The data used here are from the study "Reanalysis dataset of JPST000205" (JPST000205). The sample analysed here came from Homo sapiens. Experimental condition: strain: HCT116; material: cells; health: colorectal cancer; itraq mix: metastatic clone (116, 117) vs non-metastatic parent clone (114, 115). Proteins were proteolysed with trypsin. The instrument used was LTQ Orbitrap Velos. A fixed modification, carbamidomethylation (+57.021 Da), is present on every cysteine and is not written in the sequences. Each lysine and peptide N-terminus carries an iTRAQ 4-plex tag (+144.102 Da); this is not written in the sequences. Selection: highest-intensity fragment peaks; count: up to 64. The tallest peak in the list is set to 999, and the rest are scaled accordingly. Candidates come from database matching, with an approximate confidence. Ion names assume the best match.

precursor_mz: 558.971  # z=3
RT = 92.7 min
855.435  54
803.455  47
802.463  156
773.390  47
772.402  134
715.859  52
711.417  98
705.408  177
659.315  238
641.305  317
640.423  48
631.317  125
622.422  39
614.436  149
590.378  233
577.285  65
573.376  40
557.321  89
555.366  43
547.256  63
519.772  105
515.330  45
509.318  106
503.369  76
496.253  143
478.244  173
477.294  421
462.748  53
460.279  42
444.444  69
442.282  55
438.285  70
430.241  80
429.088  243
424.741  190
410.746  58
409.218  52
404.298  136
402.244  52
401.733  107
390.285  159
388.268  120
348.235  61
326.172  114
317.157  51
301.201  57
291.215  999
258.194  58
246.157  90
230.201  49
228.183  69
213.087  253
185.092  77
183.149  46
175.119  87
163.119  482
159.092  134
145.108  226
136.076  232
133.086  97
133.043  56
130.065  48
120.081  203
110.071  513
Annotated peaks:
291.22 y_1+
477.29 y_2+
590.38 y_3+
705.41 y_4+
802.46 y_5+
401.73 y_5++
246.16 b_1+
409.22 b_2+
496.25 b_3+
659.32 b_4+
772.40 b_5+
478.24 b_3-H2O+
641.31 b_4-H2O+
855.44 b_6-H2O+
631.32 a_4+
185.09 int PD-CO
213.09 int PD
326.17 int PDL
136.08 Y immonium
159.09 W immonium
145.11 whole tag
803.46 y_5+ iso1
Assignment: TYSYLTPDLWK, 0.99
Modifications: only the fixed ones
Cleavages seen: 10 of 10
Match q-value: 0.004
Measured neutral mass: 1673.891 Da